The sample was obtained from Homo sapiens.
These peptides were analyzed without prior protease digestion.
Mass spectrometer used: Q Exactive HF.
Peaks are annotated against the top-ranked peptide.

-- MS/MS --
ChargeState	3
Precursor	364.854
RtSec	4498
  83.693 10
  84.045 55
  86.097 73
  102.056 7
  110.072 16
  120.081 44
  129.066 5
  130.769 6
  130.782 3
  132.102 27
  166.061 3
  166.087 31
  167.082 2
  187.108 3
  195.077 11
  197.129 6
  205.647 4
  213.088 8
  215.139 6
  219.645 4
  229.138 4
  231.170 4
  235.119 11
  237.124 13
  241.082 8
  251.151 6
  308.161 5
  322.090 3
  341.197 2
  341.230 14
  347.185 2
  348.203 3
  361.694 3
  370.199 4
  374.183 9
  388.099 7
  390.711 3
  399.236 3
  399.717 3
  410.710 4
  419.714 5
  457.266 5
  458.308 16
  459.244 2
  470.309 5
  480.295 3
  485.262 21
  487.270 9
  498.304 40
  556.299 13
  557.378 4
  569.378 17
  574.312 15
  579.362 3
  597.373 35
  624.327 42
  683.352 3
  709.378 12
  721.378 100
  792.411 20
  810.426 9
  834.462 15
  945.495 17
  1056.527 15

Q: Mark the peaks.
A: 166.09 = y1, 237.12 = y2, 374.18 = y3, 487.27 = y4, 624.33 = y5, 721.38 = y6, 834.46 = y7, 945.50 = y8-18, 241.08 = b2-18, 419.71 = b7-18^2, 102.06 = a1, 235.12 = internal PH, 251.15 = internal HI, 348.20 = internal LPH, 459.24 = internal HIHA, 485.26 = internal PHIH, 556.30 = internal PHIHA, 84.05 = immonium E-18, 86.10 = immonium L/I, 110.07 = immonium H, 120.08 = immonium F

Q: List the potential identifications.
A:
1) EELPHIHAF (confident, 99%)

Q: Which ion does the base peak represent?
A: The peak at m/z 721.378 is y6: the last 6 residues (PHIHAF), charge 1+.

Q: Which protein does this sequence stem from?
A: BolA-like protein 2 (BOLA2, Q9H3K6), residues 62 to 70.

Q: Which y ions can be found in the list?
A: y1, y2, y3, y4, y5, y6 and y7.

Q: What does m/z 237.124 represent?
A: At m/z 237.124 the ion is y2, which denotes the last 2 residues (AF), charge 1+.